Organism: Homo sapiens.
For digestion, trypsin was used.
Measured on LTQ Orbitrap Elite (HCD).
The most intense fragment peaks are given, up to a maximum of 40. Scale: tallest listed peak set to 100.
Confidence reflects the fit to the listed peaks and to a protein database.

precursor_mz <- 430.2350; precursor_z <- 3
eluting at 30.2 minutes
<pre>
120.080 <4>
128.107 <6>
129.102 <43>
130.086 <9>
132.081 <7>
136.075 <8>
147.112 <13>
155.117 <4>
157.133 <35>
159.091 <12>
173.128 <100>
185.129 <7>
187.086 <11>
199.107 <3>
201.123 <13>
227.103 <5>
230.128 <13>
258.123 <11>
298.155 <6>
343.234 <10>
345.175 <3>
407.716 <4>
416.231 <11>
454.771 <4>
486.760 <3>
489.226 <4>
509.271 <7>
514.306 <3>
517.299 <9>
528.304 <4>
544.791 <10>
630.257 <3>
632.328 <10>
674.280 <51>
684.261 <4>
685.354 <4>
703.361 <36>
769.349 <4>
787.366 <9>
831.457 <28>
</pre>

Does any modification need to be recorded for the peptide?
The answer is no.

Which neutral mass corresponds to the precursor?
From (m/z − 1.00728) × 3 we get 1287.683 Da.

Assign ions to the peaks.
147.112: y1 | 343.234: y3 | 517.299: y5 | 632.328: y6 | 703.361: y7 | 831.457: y8 | 416.231: y8(2+) | 509.271: y9(2+) | 544.791: y10(2+) | 201.123: b2 | 129.102: y1-H2O | 130.086: y1-NH3 | 685.354: y7-H2O | 407.716: y8-NH3(2+) | 173.128: a2 | 230.128: int(AW-CO) | 258.123: int(AW) | 159.091: immonium W

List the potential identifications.
TVAWKADSSPVK, probability 99%